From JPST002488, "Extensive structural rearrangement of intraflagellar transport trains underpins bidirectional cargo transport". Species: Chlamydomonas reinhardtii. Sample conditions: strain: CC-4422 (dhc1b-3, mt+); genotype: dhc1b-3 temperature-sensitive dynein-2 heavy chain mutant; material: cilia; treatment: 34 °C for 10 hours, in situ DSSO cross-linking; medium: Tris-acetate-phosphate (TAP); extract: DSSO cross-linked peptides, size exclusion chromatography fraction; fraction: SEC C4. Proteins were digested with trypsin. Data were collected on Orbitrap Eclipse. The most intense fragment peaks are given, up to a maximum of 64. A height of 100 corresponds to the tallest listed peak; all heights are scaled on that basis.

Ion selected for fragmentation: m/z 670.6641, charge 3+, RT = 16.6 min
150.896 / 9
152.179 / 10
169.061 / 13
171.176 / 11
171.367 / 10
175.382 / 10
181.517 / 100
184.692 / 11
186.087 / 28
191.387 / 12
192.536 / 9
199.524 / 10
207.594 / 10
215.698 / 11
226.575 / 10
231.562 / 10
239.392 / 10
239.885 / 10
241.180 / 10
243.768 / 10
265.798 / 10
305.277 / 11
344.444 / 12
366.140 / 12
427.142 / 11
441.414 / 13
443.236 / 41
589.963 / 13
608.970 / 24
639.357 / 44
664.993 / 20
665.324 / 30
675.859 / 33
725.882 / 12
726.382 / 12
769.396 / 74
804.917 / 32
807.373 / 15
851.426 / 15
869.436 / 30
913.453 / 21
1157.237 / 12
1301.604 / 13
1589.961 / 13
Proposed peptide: ANSEASTGSFKGPHPVPGGGR - 0.90
Modifications: none | Molecular formula: C85H132N28O29 | Monoisotopic mass: 2008.9715 Da | Precursor mass error: -0.5 ppm | Share of listed intensity explained: 43% | Protein match: Fructose-bisphosphate aldolase (CHLRE_01g006950v5, A8JCY4) | Measured neutral mass: 2008.970 Da
Peaks accounted for: 169.061 -> b2-NH3, 186.087 -> b2, 443.236 -> y5, 608.970 -> y19 3+, 639.357 -> y7, 664.993 -> prec-NH3 3+, 665.324 -> prec-NH3 3+ isotope, 725.882 -> y15 2+, 726.382 -> y15 2+ isotope, 769.396 -> y16 2+, 804.917 -> y17 2+, 869.436 -> y18 2+